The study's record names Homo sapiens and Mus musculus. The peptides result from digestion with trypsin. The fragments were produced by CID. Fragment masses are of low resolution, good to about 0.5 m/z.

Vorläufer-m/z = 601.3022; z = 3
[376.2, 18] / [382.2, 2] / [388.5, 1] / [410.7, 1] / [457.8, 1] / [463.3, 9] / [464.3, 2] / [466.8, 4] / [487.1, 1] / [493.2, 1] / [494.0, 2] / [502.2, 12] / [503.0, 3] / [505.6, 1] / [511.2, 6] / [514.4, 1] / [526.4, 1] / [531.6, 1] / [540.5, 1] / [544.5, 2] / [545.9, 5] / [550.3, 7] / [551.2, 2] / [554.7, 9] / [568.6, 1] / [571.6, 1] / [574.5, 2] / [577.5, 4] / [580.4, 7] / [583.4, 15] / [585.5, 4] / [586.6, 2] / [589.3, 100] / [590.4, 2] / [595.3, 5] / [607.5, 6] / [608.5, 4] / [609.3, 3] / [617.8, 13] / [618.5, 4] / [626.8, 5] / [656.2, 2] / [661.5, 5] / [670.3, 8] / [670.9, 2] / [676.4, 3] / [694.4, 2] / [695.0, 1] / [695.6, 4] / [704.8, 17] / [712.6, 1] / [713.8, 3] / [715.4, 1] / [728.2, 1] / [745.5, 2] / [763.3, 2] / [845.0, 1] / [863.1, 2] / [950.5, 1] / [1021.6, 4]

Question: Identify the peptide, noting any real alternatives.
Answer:
1. [TMT6plex]-NSGSNSSSASSGSSK[TMT6plex] (confidence 0.99)

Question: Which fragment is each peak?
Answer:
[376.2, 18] y1 / [382.2, 2] ? / [388.5, 1] ? / [410.7, 1] ? / [457.8, 1] ? / [463.3, 9] y2 / [464.3, 2] y2 iso1 / [466.8, 4] b8-H2O^2+ / [487.1, 1] ? / [493.2, 1] ? / [494.0, 2] ? / [502.2, 12] b9-H2O^2+ / [503.0, 3] ? / [505.6, 1] ? / [511.2, 6] b9^2+ / [514.4, 1] ? / [526.4, 1] ? / [531.6, 1] ? / [540.5, 1] ? / [544.5, 2] ? / [545.9, 5] ? / [550.3, 7] y3 / [551.2, 2] y3 iso1 / [554.7, 9] b10^2+ / [568.6, 1] ? / [571.6, 1] ? / [574.5, 2] ? / [577.5, 4] ? / [580.4, 7] ? / [583.4, 15] ? / [585.5, 4] ? / [586.6, 2] ? / [589.3, 100] b11-H2O^2+ / [590.4, 2] ? / [595.3, 5] ? / [607.5, 6] y4 / [608.5, 4] ? / [609.3, 3] ? / [617.8, 13] b12-H2O^2+ / [618.5, 4] ? / [626.8, 5] b12^2+ / [656.2, 2] ? / [661.5, 5] ? / [670.3, 8] b13^2+ / [670.9, 2] ? / [676.4, 3] y5-H2O / [694.4, 2] y5 / [695.0, 1] ? / [695.6, 4] ? / [704.8, 17] b14-H2O^2+ / [712.6, 1] ? / [713.8, 3] b14^2+ / [715.4, 1] ? / [728.2, 1] ? / [745.5, 2] ? / [763.3, 2] ? / [845.0, 1] ? / [863.1, 2] ? / [950.5, 1] ? / [1021.6, 4] b9

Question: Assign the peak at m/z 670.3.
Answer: Identity of m/z 670.3: b13^2+ - the first 13 residues (NSGSNSSSASSGS), charge 2+.

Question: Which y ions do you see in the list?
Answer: y1, y2, y3, y4 and y5.

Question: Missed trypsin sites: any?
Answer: Count: 0.

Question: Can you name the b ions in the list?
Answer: b9, b10, b12, b13 and b14.